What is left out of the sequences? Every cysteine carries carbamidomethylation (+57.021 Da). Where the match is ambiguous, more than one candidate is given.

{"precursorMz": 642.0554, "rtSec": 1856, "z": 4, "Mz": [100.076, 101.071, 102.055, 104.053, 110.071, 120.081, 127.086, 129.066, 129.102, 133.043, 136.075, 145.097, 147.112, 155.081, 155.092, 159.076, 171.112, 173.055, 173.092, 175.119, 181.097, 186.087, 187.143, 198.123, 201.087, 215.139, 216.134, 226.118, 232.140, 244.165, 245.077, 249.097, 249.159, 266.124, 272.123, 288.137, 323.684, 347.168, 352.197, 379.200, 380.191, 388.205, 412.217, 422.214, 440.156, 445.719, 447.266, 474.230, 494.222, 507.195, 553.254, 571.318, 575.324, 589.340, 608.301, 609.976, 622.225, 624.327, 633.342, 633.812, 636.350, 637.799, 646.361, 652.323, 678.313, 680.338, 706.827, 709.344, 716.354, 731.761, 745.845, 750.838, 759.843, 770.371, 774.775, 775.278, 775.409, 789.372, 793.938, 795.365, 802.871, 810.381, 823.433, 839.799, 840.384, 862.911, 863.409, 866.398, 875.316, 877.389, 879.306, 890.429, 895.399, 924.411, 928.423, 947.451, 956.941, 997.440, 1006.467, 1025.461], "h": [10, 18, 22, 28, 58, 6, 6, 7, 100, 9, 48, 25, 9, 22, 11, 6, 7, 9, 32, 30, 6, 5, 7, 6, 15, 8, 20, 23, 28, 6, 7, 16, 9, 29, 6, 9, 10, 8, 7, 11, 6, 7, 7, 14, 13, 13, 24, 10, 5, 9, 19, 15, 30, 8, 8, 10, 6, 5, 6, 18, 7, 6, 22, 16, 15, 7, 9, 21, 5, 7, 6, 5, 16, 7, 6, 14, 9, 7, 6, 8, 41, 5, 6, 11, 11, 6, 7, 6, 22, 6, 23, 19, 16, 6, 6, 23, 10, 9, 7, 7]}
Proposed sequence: HQGVMVGMGQKDSYVGDEAQSKRG via the M+1 peak
P(correct): 90%
Modified residues: none
Chemical formula: C105H170N34O37S2
Calculated mass: 2563.1908 Da
Intensity explained: 53%
Bonds covered: 16 of 23
Neutral mass: 2564.192 Da (M+1 peak)
Residues the ladder does not order: H1-Q2, G3-V4, G9-Q10, K11-S13, S21-K22, R23-G24
Matched peaks: 110.07 (H immonium), 136.08 (Y immonium), 173.09 (EA-CO internal), 575.32 (y5), 266.12 (b2), 232.14 (y2), 104.05 (M immonium), 447.27 (y4), 947.45 (y9), 102.06 (E immonium), 646.36 (y6), 709.34 (b7), 216.13 (SK internal), 890.43 (y8), 553.25 (b5), 101.07 (Q immonium), 652.32 (b6), 249.10 (b2-NH3), 759.84 (b14^2), 895.40 (b17^2), 678.31 (b13^2), 201.09 (EA internal), 422.21 (b4), 445.72 (y8^2), 379.20 (y7-H2O^2), 840.38 (b8), 323.68 (y6^2), 474.23 (y9^2), 956.94 (y18^2), 173.06 (GD internal), 775.41 (y7), 288.14 (GVM internal), 388.21 (y7^2), 1006.47 (y19^2), 863.41 (y16^2 isotope), 245.08 (DE internal), 770.37 (y14^2), 1025.46 (b10), 272.12 (VGD internal), 198.12 (SK-H2O internal), 862.91 (y16^2), 928.42 (y17^2), 750.84 (b14-H2O^2), 624.33 (a6), 186.09 (QG internal), 494.22 (KDSY internal)

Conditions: The analysed material came from Homo sapiens. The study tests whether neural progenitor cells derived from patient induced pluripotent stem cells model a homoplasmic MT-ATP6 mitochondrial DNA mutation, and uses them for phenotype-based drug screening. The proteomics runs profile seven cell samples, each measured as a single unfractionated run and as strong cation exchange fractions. The technique used to fragment the peptides was HCD.